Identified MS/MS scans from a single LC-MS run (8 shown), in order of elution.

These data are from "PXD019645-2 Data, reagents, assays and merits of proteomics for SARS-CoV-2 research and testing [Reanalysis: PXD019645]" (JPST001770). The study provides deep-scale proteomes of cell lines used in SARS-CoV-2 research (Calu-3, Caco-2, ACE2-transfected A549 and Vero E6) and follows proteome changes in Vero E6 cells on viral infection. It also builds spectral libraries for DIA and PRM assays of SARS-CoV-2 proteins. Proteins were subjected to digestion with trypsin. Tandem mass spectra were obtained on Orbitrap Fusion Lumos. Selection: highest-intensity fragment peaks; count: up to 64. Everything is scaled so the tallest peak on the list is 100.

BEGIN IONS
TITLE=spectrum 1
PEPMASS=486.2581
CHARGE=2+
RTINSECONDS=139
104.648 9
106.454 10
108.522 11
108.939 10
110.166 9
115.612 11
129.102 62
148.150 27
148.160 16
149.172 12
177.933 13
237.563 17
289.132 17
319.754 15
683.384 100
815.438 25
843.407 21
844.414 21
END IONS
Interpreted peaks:
- b(2), 289.13
- y(6), 683.38
- y(7), 843.41
- y(7) 13C, 844.41
Proposed peptides:
1) KC[Carbamidomethyl]PSQPVR (confidence 90%)
Monoisotopic mass: 970.5018 Da
Backbone bonds with an ion: 2 of 7

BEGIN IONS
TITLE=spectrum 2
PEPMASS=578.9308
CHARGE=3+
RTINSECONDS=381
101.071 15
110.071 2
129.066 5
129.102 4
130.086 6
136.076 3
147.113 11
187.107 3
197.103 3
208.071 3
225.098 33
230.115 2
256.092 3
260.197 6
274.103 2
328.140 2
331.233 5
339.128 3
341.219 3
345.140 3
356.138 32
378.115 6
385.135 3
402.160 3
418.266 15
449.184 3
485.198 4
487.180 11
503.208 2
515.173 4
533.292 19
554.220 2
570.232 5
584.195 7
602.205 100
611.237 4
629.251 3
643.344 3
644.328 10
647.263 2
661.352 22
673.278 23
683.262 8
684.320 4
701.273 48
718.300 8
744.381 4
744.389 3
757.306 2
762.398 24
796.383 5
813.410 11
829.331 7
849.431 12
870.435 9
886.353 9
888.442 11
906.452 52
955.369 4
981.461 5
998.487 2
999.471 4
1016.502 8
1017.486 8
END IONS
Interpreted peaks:
- imm Q, 101.07
- imm H, 110.07
- y(1)-H2O, 129.10
- y(1)-NH3, 130.09
- y(1), 147.11
- a(2), 197.10
- b(2), 225.10
- int. TQ, 230.12
- int. DSA-H2O, 256.09
- y(2), 260.20
- int. DSA, 274.10
- a(3), 328.14
- y(3), 331.23
- int. TQD, 345.14
- b(3), 356.14
- int. MMD, 378.12
- int. QDSA, 402.16
- y(4), 418.27
- b(4), 487.18
- int. HMMD, 515.17
- y(5), 533.29
- b(5)-H2O, 584.20
- b(5), 602.21
- y(6)-H2O, 643.34
- y(6)-NH3, 644.33
- y(6), 661.35
- a(6), 673.28
- b(6)-H2O, 683.26
- b(6), 701.27
- y(7)-H2O, 744.39
- y(7), 762.40
- b(7), 829.33
- y(8), 849.43
- b(8), 886.35
- y(9)-H2O, 888.44
- y(9), 906.45
- b(9)-H2O, 955.37
- y(10)-H2O, 1016.50
- y(10)-NH3, 1017.49
Proposed peptides:
1) SHMMDVQGSTQDSAIK (confidence 99%)
Monoisotopic mass: 1733.7713 Da
Backbone bonds with an ion: 14 of 15

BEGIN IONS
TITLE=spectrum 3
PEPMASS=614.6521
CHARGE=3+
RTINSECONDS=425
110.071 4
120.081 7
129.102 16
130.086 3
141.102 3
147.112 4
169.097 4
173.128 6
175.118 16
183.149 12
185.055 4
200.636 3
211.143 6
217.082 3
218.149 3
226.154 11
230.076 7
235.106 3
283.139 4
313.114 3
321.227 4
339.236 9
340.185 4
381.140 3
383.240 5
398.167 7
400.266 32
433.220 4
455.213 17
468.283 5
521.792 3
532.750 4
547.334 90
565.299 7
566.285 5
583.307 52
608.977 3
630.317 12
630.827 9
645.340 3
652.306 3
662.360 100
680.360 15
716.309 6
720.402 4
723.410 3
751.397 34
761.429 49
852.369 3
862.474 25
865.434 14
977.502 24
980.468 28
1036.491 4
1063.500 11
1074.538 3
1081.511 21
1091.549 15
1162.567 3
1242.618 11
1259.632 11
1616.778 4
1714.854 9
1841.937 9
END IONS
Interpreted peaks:
- imm F, 120.08
- int. PA-CO, 141.10
- int. PA, 169.10
- y(1), 175.12
- int. PI-CO, 183.15
- y(3)(2+), 200.64
- int. PI, 211.14
- int. DT, 217.08
- b(2), 226.15
- int. ND, 230.08
- int. PAN, 283.14
- b(3)-H2O, 321.23
- b(3), 339.24
- int. PIE, 340.19
- y(3)-NH3, 383.24
- int. DPAN, 398.17
- y(3), 400.27
- b(8)(2+), 433.22
- int. PIED, 455.21
- b(4), 468.28
- b(10)-NH3(2+), 532.75
- y(4), 547.33
- b(5)-H2O, 565.30
- b(5)-NH3, 566.29
- b(5), 583.31
- parent-NH3(3+), 608.98
- y(11)(2+), 630.32
- y(5)-NH3, 645.34
- y(5), 662.36
- b(6), 680.36
- b(7), 751.40
- y(6), 761.43
- y(7), 862.47
- b(8), 865.43
- y(8), 977.50
- b(9), 980.47
- b(10)-H2O, 1063.50
- b(10), 1081.51
- y(9), 1091.55
- y(11)-NH3, 1242.62
- y(11), 1259.63
- y(14), 1616.78
- parent, 1841.94
Proposed peptides:
1) KPIEDPANDTVDFPKR (confidence 99%)
Monoisotopic mass: 1840.9319 Da
Backbone bonds with an ion: 13 of 15

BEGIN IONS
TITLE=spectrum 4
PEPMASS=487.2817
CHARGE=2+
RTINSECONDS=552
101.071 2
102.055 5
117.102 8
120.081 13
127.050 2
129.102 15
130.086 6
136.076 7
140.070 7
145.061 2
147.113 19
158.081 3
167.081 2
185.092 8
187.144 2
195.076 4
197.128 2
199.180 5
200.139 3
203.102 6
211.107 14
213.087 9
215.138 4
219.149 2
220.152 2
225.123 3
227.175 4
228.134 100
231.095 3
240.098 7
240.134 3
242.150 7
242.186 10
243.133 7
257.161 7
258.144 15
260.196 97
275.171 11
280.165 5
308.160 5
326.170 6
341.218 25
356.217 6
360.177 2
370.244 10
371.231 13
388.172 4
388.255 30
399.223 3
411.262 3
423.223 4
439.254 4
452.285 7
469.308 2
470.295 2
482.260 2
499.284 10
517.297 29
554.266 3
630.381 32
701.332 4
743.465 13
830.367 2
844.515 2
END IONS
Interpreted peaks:
- imm Q, 101.07
- a(1), 102.06
- y(1)-H2O, 129.10
- y(1)-NH3, 130.09
- y(1), 147.11
- a(2), 203.10
- b(2)-H2O, 213.09
- b(2), 231.10
- y(2)-H2O, 257.16
- y(2)-NH3, 258.14
- y(2), 275.17
- b(3)-H2O, 326.17
- int. LLE, 356.22
- y(3)-H2O, 370.24
- y(3)-NH3, 371.23
- y(3), 388.26
- b(4)-H2O, 439.25
- y(4)-H2O, 499.28
- y(4), 517.30
- y(5), 630.38
- y(6), 743.47
- y(7), 844.52
Proposed peptides:
1) ETLLEIQK (confidence 99%)
Monoisotopic mass: 972.5492 Da
Backbone bonds with an ion: 7 of 7

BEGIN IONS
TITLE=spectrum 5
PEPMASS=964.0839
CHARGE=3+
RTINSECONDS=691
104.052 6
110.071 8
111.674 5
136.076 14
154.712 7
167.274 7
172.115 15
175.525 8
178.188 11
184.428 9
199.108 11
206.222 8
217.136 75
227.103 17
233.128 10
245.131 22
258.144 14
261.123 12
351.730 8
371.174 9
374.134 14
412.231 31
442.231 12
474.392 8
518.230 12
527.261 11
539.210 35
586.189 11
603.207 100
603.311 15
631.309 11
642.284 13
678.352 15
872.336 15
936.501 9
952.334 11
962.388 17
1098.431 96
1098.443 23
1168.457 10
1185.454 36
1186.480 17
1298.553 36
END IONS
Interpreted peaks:
- imm M, 104.05
- imm H, 110.07
- imm Y, 136.08
- int. PE-CO, 199.11
- a(2), 217.14
- int. PE, 227.10
- int. PY-CO, 233.13
- b(2), 245.13
- y(2)-NH3, 258.14
- int. PY, 261.12
- y(3), 412.23
- b(5), 518.23
- y(4), 527.26
- int. PEM[Oxidation]ND, 603.21
- b(6), 631.31
- y(5), 642.28
- y(7), 872.34
- y(9), 1098.43
- y(10)-NH3, 1168.46
- y(10), 1185.45
- y(11), 1298.55
Proposed peptides:
1) MLESGLPEM[Oxidation]NDPYVLSPEDDDDHQK (confidence 90%)
Monoisotopic mass: 2889.2321 Da
Backbone bonds with an ion: 10 of 24

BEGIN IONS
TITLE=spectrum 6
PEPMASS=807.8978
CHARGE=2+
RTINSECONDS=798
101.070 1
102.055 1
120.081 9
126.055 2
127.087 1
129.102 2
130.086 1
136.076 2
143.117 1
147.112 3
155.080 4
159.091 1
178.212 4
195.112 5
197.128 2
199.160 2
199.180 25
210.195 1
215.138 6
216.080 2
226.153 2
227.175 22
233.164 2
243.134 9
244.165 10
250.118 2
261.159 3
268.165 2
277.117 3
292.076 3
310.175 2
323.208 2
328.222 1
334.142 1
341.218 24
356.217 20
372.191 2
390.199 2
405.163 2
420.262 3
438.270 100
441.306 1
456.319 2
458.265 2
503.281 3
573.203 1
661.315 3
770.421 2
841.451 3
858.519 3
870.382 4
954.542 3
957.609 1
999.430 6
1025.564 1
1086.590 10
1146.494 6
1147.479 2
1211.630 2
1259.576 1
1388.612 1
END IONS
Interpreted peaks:
- imm E, 102.06
- imm F, 120.08
- y(1)-H2O, 129.10
- y(1)-NH3, 130.09
- y(1), 147.11
- int. PP, 195.11
- a(2), 199.18
- int. LE-CO, 215.14
- y(2)-H2O, 226.15
- b(2), 227.18
- int. LF-CO, 233.16
- int. LE, 243.13
- y(2), 244.17
- int. LF, 261.16
- int. FE, 277.12
- y(3)-H2O, 323.21
- a(3), 328.22
- y(3), 341.22
- b(3), 356.22
- int. ELF-H2O, 372.19
- int. ELF, 390.20
- y(4)-H2O, 420.26
- y(4), 438.27
- y(8), 870.38
- y(9), 999.43
- y(10), 1146.49
- y(11), 1259.58
- y(12), 1388.61
Proposed peptides:
1) LLELFEDDSDPPPK (confidence 99%)
Monoisotopic mass: 1613.7825 Da
Backbone bonds with an ion: 9 of 13

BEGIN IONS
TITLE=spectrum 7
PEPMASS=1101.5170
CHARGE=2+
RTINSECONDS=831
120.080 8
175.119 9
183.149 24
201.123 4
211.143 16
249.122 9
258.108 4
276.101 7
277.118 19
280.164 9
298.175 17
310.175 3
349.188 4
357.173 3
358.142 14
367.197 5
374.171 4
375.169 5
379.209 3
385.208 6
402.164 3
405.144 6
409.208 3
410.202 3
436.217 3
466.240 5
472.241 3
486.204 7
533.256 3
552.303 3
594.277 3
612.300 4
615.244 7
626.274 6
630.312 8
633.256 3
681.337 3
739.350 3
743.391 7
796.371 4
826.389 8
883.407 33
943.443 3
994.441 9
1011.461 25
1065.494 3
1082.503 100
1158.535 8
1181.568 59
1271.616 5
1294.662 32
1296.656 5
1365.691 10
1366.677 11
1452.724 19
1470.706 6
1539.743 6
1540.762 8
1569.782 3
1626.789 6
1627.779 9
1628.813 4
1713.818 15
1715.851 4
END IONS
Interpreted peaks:
- imm F, 120.08
- a(2), 201.12
- y(2), 310.18
- b(3)-H2O, 358.14
- b(4)-H2O, 486.20
- y(4), 552.30
- b(5)-H2O, 615.24
- b(5), 633.26
- y(5), 681.34
- y(6), 796.37
- y(7), 943.44
- y(9), 1158.54
- y(10), 1271.62
- y(12), 1470.71
- y(13), 1569.78
Proposed peptides:
1) EVM[Oxidation]QEVAQLSQFDEELYK (confidence 99%)
Monoisotopic mass: 2201.0198 Da
Backbone bonds with an ion: 9 of 17

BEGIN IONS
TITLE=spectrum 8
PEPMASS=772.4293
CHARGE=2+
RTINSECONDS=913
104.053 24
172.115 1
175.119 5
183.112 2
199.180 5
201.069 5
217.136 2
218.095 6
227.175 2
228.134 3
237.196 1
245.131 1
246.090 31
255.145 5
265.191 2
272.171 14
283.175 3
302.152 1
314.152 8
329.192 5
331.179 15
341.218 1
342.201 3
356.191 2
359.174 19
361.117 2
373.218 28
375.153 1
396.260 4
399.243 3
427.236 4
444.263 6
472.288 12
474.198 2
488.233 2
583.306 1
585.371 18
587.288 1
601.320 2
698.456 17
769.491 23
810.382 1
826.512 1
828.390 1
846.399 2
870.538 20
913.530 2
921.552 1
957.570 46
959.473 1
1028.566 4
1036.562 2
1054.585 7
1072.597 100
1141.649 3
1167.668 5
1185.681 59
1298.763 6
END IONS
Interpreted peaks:
- imm M, 104.05
- y(1), 175.12
- int. LL-CO, 199.18
- int. ML-CO, 217.14
- a(3), 218.10
- int. LL, 227.18
- int. ML, 245.13
- b(3), 246.09
- y(2)-NH3, 255.15
- y(2), 272.17
- int. GML, 302.15
- a(4), 331.18
- int. LLD, 342.20
- y(3)-NH3, 356.19
- b(4), 359.17
- y(3), 373.22
- int. DSTA, 375.15
- y(4), 472.29
- y(5), 585.37
- b(6), 587.29
- y(6), 698.46
- y(7), 769.49
- b(9)-H2O, 828.39
- b(9), 846.40
- y(8), 870.54
- y(9), 957.57
- y(10)-H2O, 1054.59
- y(10), 1072.60
- y(11)-H2O, 1167.67
- y(11), 1185.68
- y(12), 1298.76
Proposed peptides:
1) GGMLLDSTALLVTPR (confidence 99%)
Monoisotopic mass: 1542.8440 Da
Backbone bonds with an ion: 12 of 14